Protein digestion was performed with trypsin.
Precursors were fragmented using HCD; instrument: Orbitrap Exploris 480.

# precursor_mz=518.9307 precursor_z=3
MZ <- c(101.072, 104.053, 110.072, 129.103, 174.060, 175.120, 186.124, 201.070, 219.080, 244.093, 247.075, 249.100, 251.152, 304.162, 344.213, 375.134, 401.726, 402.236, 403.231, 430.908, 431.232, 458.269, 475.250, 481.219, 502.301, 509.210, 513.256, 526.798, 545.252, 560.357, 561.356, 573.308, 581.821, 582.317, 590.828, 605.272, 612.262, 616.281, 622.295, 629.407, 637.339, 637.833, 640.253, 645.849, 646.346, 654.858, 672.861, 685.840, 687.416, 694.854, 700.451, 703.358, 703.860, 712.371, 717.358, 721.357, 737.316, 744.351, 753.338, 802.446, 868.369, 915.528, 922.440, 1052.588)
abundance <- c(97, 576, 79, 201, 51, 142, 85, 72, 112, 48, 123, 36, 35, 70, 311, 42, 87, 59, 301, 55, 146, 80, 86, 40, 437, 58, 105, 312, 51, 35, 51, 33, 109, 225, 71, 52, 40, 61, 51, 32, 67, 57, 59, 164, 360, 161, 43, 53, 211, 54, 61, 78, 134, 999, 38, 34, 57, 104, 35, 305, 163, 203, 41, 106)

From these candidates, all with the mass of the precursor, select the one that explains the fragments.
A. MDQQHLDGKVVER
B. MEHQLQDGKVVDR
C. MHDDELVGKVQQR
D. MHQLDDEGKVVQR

Answer: A

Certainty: confident
Interpreted peaks: 101.072 immonium Q, 104.053 immonium M, 110.072 immonium H, 175.120 y(1), 186.124 GK internal, 219.080 a(2), 244.093 DQ internal, 247.075 b(2), 251.152 HL internal, 304.162 y(2), 344.213 y(6)^2+, 375.134 b(3), 401.726 y(7)^2+, 403.231 y(3), 458.269 y(8)^2+, 475.250 y(12)^3+, 502.301 y(4), 509.210 DQQH internal, 513.256 precursor-NH3^3+, 526.798 y(9)^2+, 581.821 y(10)-H2O^2+, 582.317 y(10)-NH3^2+, 590.828 y(10)^2+, 612.262 a(5), 640.253 b(5), 645.849 y(11)-H2O^2+, 646.346 y(11)-NH3^2+, 654.858 y(11)^2+, 687.416 y(6), 703.358 y(12)-H2O^2+, 703.860 y(12)-NH3^2+, 712.371 y(12)^2+, 753.338 b(6), 802.446 y(7), 868.369 b(7), 915.528 y(8), 1052.588 y(9)